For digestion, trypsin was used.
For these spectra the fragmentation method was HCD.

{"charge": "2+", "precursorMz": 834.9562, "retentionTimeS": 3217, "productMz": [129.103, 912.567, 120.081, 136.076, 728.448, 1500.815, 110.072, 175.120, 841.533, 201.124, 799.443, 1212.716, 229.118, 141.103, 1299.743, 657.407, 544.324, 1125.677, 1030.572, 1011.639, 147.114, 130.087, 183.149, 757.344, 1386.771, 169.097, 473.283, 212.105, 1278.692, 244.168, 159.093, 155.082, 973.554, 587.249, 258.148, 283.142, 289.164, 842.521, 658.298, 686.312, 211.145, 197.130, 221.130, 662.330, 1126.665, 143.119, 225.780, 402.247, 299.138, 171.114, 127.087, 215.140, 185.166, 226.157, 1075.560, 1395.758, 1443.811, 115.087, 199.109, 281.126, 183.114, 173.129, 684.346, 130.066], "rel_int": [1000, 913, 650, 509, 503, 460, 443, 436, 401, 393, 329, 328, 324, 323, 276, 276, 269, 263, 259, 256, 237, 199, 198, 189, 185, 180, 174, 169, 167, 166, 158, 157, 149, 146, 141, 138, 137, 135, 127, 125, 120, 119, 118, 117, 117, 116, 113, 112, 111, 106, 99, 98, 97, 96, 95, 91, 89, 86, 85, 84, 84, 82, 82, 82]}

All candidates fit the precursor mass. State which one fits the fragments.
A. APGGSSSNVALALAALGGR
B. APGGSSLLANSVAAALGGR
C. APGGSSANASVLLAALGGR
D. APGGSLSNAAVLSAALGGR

A - APGGSSSNVALALAALGGR. Compare the matched b and y ions: 20 for A, 13 for B, 14 for C and 12 for D.

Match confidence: 0.99
Peak identities: [(127.09, "PG-CO internal"), (141.10, "a2"), (143.12, "VA-CO internal"), (155.08, "PG internal"), (169.10, "b2"), (171.11, "VA internal"), (175.12, "y1"), (212.11, "PGG internal"), (283.14, "b4"), (289.16, "y3"), (299.14, "PGGS internal"), (402.25, "y4"), (473.28, "y5"), (544.32, "y6"), (657.41, "y7"), (728.45, "y8"), (757.34, "b9"), (799.44, "y18^2+"), (841.53, "y9"), (912.57, "y10"), (1011.64, "y11"), (1125.68, "y12"), (1212.72, "y13"), (1299.74, "y14"), (1386.77, "y15"), (1443.81, "y16"), (1500.82, "y17")]